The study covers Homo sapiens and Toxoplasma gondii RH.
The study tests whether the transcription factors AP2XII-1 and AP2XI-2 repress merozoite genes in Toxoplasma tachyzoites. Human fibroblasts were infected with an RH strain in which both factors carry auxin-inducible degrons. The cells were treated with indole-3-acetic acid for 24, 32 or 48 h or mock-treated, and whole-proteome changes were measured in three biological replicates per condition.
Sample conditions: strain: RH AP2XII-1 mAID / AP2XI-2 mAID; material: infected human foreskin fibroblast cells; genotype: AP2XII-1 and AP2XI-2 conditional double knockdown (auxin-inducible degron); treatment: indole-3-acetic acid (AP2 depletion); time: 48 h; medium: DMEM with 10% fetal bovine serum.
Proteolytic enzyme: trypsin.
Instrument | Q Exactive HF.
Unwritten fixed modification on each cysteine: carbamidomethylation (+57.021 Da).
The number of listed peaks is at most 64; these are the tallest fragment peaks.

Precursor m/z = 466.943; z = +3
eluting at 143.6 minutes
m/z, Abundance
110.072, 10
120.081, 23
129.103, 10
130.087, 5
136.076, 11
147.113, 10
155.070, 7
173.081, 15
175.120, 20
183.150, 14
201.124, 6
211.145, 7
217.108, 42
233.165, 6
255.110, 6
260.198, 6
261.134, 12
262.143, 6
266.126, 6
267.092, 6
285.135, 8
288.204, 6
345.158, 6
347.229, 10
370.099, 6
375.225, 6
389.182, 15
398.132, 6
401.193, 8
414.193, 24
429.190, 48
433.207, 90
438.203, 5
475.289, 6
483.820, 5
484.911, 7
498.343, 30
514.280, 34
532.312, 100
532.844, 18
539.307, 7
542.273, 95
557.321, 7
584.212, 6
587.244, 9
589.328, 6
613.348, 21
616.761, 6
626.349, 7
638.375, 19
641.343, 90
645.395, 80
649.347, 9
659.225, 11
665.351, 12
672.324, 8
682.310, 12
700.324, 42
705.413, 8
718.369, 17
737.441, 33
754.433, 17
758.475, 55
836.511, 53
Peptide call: HGAYIVLLGQSIK - confident
Share of listed intensity explained: 48%
Bonds covered: 10 of 12
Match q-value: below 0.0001
Measured neutral mass: 1397.807 Da
Identified fragments: immonium H (110.072) | y1-H2O+ (129.103) | y1-NH3+ (130.087) | immonium Y (136.076) | y1+ (147.113) | int SI (201.124) | y2+ (260.198) | b3+ (266.126) | y3+ (347.229) | a4+ (401.193) | b4+ (429.190) | y4+ (475.289) | a5+ (514.280) | y5+ (532.312) | b5+ (542.273) | a6+ (613.348) | b6+ (641.343) | y6+ (645.395) | b7+ (754.433) | y7+ (758.475)